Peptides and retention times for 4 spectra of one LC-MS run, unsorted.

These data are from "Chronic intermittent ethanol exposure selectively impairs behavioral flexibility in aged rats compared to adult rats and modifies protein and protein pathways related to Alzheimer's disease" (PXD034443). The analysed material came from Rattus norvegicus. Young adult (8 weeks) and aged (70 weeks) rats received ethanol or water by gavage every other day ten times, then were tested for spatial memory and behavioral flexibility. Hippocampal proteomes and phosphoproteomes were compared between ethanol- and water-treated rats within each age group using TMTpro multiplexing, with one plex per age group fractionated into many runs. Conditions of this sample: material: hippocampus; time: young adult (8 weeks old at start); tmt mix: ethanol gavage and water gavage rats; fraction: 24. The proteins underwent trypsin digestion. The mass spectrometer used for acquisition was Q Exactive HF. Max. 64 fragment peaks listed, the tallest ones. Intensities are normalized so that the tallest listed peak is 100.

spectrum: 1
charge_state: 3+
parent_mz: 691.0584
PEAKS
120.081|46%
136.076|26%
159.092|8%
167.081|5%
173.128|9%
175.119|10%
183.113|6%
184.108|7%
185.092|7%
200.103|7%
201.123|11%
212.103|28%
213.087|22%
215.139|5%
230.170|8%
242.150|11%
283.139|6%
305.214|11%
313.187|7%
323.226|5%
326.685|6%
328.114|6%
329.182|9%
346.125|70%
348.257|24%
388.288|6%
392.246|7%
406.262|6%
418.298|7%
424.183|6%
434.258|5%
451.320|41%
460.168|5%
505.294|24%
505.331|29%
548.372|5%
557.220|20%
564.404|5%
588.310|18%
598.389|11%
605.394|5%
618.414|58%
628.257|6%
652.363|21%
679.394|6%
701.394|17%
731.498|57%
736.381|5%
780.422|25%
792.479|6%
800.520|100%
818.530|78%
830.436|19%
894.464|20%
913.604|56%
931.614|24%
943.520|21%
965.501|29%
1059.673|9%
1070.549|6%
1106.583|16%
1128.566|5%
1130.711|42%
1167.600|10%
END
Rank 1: [+304.2071]-TVLLSIQALLSAPNPDD, 0.99
Interpreted peaks:
m/z 346.125: y3
m/z 460.168: y4
m/z 557.220: y5
m/z 628.257: y6
m/z 406.262: b1
m/z 505.331: b2
m/z 618.414: b3
m/z 731.498: b4
m/z 818.530: b5
m/z 931.614: b6
m/z 1059.673: b7
m/z 1130.711: b8
m/z 328.114: y3-H2O
m/z 800.520: b5-H2O
m/z 913.604: b6-H2O
m/z 173.128: internal LS-CO
m/z 183.113: internal LS-H2O
m/z 184.108: internal PN-CO
m/z 185.092: internal PD-CO
m/z 200.103: internal QA
m/z 201.123: internal LS
m/z 212.103: internal PN
m/z 213.087: internal PD
m/z 242.150: internal IQ
m/z 283.139: internal APN
m/z 313.187: internal IQA
m/z 329.182: internal SIQ
m/z 424.183: internal PNPD
m/z 305.214: whole tag
RT: 107.5 min

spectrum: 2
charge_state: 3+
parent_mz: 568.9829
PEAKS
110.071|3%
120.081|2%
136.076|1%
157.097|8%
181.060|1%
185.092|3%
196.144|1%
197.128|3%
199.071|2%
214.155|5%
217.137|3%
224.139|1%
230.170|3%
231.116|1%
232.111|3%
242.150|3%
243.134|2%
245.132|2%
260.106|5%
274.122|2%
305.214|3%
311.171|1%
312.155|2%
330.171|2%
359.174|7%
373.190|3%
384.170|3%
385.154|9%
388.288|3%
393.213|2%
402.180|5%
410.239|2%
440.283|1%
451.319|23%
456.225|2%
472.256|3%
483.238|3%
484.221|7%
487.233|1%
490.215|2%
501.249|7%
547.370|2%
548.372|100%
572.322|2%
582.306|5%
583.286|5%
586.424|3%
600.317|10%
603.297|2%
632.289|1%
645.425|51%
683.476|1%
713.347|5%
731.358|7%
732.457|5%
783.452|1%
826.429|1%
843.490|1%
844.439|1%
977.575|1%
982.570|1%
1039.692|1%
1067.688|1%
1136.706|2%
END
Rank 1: QIC[+57.0215]VVMLESPPK[+304.2071], 0.99
Interpreted peaks:
m/z 451.319: y1
m/z 548.372: y2
m/z 645.425: y3
m/z 732.457: y4
m/z 242.150: b2
m/z 402.180: b3
m/z 501.249: b4
m/z 600.317: b5
m/z 731.358: b6
m/z 844.439: b7
m/z 843.490: y5-H2O
m/z 224.139: b2-H2O
m/z 384.170: b3-H2O
m/z 385.154: b3-NH3
m/z 483.238: b4-H2O
m/z 484.221: b4-NH3
m/z 582.306: b5-H2O
m/z 583.286: b5-NH3
m/z 713.347: b6-H2O
m/z 826.429: b7-H2O
m/z 214.155: a2
m/z 572.322: a5
m/z 157.097: internal SP-CO
m/z 185.092: internal SP
m/z 217.137: internal ML-CO
m/z 231.116: internal VM
m/z 232.111: internal C[+57.0215]V-CO
m/z 243.134: internal LE
m/z 245.132: internal ML
m/z 260.106: internal C[+57.0215]V
m/z 274.122: internal IC[+57.0215]
m/z 359.174: internal C[+57.0215]VV
m/z 373.190: internal IC[+57.0215]V
m/z 472.256: internal IC[+57.0215]VV
m/z 490.215: internal C[+57.0215]VVM
m/z 305.214: whole tag
RT: 70.9 min

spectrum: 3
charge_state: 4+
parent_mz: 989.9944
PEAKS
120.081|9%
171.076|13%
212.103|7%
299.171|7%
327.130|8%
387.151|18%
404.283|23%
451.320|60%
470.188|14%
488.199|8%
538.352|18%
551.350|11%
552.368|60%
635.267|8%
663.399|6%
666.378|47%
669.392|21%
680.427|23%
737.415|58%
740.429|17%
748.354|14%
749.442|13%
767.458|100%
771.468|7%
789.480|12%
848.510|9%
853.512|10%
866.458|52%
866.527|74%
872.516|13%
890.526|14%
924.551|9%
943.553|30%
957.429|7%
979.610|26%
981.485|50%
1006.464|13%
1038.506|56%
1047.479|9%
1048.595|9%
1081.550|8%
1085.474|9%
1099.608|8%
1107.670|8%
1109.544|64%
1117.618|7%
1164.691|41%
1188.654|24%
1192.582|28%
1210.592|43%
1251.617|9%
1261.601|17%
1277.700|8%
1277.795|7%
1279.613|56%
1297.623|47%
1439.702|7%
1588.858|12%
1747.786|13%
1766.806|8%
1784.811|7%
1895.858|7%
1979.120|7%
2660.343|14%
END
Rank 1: [+304.2071]-VFDAEDGATSPSSDTFLGSTEC[+57.0215]TLGQIVSQTK[+304.2071], 0.99
Interpreted peaks:
m/z 451.320: y1
m/z 552.368: y2
m/z 680.427: y3
m/z 767.458: y4
m/z 866.527: y5
m/z 979.610: y6
m/z 1107.670: y7
m/z 1164.691: y8
m/z 2660.343: y22
m/z 404.283: b1
m/z 551.350: b2
m/z 666.378: b3
m/z 737.415: b4
m/z 866.458: b5
m/z 981.485: b6
m/z 1038.506: b7
m/z 1109.544: b8
m/z 1210.592: b9
m/z 1297.623: b10
m/z 1784.811: b15
m/z 663.399: y3-NH3
m/z 749.442: y4-H2O
m/z 848.510: y5-H2O
m/z 1192.582: b9-H2O
m/z 1279.613: b10-H2O
m/z 1766.806: b15-H2O
m/z 1081.550: a8
m/z 299.171: internal LGQ
m/z 387.151: internal PSSD
m/z 488.199: internal PSSDT
m/z 635.267: internal PSSDTF
m/z 120.081: F immonium
RT: 99.7 min

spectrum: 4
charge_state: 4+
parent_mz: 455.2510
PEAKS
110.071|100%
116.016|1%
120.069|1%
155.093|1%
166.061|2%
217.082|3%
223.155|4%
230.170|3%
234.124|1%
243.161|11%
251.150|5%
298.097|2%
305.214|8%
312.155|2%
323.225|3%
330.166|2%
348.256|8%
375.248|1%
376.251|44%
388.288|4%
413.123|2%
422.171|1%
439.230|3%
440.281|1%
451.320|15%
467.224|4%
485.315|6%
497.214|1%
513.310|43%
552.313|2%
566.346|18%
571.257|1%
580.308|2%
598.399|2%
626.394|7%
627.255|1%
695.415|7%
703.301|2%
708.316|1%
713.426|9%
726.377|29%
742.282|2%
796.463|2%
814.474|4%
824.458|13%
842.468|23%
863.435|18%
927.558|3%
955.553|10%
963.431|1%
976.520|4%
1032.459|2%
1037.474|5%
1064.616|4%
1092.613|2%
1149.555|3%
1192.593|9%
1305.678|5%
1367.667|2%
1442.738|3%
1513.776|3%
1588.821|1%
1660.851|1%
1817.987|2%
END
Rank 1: [+304.2071]-AHLSELHC[+57.0215]DK[+304.2071], 0.99
Interpreted peaks:
m/z 451.320: y1
m/z 566.346: y2
m/z 726.377: y3
m/z 863.435: y4
m/z 976.520: y5
m/z 1192.593: y7
m/z 1305.678: y8
m/z 1442.738: y9
m/z 376.251: b1
m/z 513.310: b2
m/z 626.394: b3
m/z 713.426: b4
m/z 842.468: b5
m/z 955.553: b6
m/z 1092.613: b7
m/z 1367.667: b9
m/z 695.415: b4-H2O
m/z 824.458: b5-H2O
m/z 348.256: a1
m/z 485.315: a2
m/z 598.399: a3
m/z 814.474: a5
m/z 927.558: a6
m/z 1064.616: a7
m/z 1817.987: p
m/z 217.082: internal SE
m/z 223.155: internal HL-CO
m/z 251.150: internal HL
m/z 298.097: internal HC[+57.0215]
m/z 312.155: internal LSE-H2O
m/z 330.166: internal LSE
m/z 413.123: internal HC[+57.0215]D
m/z 467.224: internal HLSE
m/z 110.071: H immonium
m/z 305.214: whole tag
RT: 31.1 min